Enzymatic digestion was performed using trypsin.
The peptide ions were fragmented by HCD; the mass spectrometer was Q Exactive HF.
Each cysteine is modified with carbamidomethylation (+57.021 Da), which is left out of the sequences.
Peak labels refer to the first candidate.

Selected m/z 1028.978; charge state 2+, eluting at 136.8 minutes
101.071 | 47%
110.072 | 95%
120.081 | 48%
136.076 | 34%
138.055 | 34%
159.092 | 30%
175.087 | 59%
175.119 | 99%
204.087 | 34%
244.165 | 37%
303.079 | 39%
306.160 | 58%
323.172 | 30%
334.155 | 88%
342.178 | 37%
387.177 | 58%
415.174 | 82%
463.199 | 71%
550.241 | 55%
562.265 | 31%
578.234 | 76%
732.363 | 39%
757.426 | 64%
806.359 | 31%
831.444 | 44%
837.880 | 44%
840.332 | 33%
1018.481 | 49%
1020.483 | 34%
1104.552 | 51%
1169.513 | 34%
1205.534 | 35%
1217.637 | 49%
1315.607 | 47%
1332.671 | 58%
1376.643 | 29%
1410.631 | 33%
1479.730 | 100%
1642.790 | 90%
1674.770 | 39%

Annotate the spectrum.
{"175.119": "y(1) +R", "732.363": "y(6)", "831.444": "y(7) +V", "1104.552": "y(9) +CL", "1217.637": "y(10) +L", "1332.671": "y(11) +D", "1479.730": "y(12) +F", "1642.790": "y(13) +Y", "415.174": "b(4)", "578.234": "b(5) +Y", "840.332": "b(7) +FD", "387.177": "a(4)", "550.241": "a(5)", "1020.483": "parent-NH3^2", "110.072": "imm H", "120.081": "imm F", "136.076": "imm Y"}

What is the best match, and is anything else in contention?
GYGHYFDLCLVNSNLER - 0.99